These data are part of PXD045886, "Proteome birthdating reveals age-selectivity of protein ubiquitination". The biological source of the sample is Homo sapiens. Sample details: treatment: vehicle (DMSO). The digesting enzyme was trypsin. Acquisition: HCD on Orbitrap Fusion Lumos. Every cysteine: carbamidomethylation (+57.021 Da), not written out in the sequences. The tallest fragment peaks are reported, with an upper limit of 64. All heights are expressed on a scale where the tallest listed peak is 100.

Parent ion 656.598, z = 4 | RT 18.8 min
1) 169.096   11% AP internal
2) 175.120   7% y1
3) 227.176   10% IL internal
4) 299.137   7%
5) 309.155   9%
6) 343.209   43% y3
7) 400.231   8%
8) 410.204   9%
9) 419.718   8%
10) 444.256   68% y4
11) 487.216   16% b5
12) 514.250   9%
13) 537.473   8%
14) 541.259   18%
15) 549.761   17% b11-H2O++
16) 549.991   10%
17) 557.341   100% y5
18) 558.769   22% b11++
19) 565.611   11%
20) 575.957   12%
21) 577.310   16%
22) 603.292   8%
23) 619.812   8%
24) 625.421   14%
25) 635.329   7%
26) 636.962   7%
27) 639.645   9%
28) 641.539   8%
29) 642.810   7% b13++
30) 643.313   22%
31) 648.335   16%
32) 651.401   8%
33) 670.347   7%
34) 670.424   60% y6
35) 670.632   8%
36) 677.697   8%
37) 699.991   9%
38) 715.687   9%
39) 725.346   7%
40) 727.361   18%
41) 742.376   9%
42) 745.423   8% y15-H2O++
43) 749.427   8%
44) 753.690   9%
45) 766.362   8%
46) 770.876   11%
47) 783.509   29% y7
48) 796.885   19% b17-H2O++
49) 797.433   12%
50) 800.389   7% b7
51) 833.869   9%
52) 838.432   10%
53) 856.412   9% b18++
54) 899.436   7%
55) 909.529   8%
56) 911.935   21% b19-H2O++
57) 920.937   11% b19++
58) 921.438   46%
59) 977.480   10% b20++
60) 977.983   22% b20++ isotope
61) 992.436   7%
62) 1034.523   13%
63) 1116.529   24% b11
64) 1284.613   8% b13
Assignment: GDKADK[+114.0429]ASASAPAPASATEILLTPAR
Est. probability: 85%
Not ruled out: GDK[+114.0429]ADKASASAPAPASATEILLTPAR (5%)
Same sequence; the site is what is uncertain.
Formula: C111H187N33O40; Share of listed intensity explained: 54%; Bonds covered: 11 of 25; Source protein: Integral membrane protein 2C (ITM2C, Q9NQX7); Residues: 15-40; Organism: Homo sapiens; Observed mass: 2622.363 Da